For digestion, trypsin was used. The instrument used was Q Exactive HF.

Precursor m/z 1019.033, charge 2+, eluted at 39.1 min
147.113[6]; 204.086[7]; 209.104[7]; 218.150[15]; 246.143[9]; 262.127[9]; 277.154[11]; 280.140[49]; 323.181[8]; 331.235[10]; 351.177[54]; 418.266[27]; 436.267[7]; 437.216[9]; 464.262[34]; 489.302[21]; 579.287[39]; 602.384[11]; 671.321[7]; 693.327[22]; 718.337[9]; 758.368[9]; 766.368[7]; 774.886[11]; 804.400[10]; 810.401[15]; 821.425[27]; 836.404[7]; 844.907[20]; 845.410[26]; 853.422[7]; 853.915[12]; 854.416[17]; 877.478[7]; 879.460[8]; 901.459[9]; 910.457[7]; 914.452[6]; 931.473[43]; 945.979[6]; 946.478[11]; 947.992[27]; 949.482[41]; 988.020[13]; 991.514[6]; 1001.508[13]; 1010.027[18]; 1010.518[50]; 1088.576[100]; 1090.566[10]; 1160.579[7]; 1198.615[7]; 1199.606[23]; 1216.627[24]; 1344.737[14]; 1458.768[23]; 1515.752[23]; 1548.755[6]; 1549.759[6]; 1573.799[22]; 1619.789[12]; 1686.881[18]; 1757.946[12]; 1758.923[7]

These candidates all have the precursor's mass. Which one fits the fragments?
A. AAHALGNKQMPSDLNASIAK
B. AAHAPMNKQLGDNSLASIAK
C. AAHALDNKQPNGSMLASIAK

C - AAHALDNKQPNGSMLASIAK. Totals of matched b and y ions: 20 for A, 25 for B and 32 for C.

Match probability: 99%
Peak annotations: 147.113 [y1], 209.104 [internal-AH], 218.150 [y2], 262.127 [b3-H2O], 280.140 [b3], 323.181 [a4], 331.235 [y3], 351.177 [b4], 418.266 [y4], 436.267 [a5], 437.216 [internal-HALD], 464.262 [b5], 489.302 [y5], 579.287 [b6], 602.384 [y6], 693.327 [b7], 718.337 [b14(2+)], 766.368 [b15-NH3(2+)], 774.886 [b15(2+)], 804.400 [b8-NH3], 810.401 [b16(2+)], 821.425 [b8], 844.907 [b17-H2O(2+)], 845.410 [b17-NH3(2+)], 853.915 [b17(2+)], 854.416 [b17(2+)+i], 877.478 [y9], 879.460 [y17(2+)], 901.459 [b18-H2O(2+)], 910.457 [b18(2+)], 931.473 [b9-H2O], 945.979 [b19(2+)], 946.478 [b19(2+)+i], 947.992 [y18(2+)], 949.482 [b9], 991.514 [y10], 1010.027 [p-H2O(2+)], 1010.518 [p-NH3(2+)], 1088.576 [y11], 1160.579 [b11], 1198.615 [y12-H2O], 1216.627 [y12], 1344.737 [y13], 1458.768 [y14], 1548.755 [b15], 1549.759 [b15+i], 1573.799 [y15], 1619.789 [b16], 1686.881 [y16]